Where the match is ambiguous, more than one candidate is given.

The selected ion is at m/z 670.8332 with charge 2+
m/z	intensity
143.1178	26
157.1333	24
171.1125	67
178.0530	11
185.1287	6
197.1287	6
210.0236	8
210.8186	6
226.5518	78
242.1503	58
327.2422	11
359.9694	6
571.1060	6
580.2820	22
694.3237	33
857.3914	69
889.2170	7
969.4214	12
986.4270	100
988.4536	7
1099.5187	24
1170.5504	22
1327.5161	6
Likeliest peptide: VAAIEYNGGQYR
Conf.: high
Mods: none
Chemical formula: C59H89N17O19
Monoisotopic mass: 1339.6521 Da
Mass error: -0.2 ppm
Explained intensity: 75%
Protein match: Serine protease, subtilisin family (SAMN02745226_01890, A0A1M7TDR3)
Order taken from the database: V1-A2, G8-R12
Assigned peaks:
986.43,y8
857.39,y7
171.11,b2
242.15,b3
694.32,y6
143.12,a2
157.13,internal-AI-CO
1099.52,y9
1170.55,y10
580.28,y5
969.42,y8-NH3
185.13,internal-AI

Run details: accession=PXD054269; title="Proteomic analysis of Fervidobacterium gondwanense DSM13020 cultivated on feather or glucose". The biological material was derived from Fervidobacterium gondwanense DSM 13020. Peptides were produced with trypsin as the protease. The peptides were measured on Orbitrap Exploris 480.